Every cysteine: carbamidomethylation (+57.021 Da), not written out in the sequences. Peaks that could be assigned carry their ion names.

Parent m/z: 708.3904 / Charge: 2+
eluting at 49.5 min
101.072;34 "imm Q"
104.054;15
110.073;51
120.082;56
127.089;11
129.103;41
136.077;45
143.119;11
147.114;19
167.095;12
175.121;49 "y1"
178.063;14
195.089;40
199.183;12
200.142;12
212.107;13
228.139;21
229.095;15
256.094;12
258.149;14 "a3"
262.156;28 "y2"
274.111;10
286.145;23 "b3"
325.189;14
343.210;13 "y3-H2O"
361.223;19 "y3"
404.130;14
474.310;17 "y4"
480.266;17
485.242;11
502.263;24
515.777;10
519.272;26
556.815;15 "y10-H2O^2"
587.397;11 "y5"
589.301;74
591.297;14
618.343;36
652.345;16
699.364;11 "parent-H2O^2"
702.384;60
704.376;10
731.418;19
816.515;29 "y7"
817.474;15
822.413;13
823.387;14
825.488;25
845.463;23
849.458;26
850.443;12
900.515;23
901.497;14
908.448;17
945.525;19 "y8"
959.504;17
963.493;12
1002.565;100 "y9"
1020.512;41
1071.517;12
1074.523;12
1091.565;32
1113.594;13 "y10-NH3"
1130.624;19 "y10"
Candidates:
1. DGLQGETQLLVSR | 99%
Chemical formula: C59H102N18O22; Theoretical neutral mass: 1414.7416 Da; Intensity explained: 28%; Backbone bonds with an ion: 9 of 12; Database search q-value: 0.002; Neutral mass: 1414.766 Da

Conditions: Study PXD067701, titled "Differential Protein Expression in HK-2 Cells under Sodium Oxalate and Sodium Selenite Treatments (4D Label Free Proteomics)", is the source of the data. The sample was obtained from Homo sapiens. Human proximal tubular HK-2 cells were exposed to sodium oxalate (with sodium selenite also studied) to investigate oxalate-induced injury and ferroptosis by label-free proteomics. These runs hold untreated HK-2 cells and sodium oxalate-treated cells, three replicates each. Recorded for this sample: strain: HK-2; material: cells. The digestion used trypsin. Mass spectrometer Q Exactive, fragmentation HCD.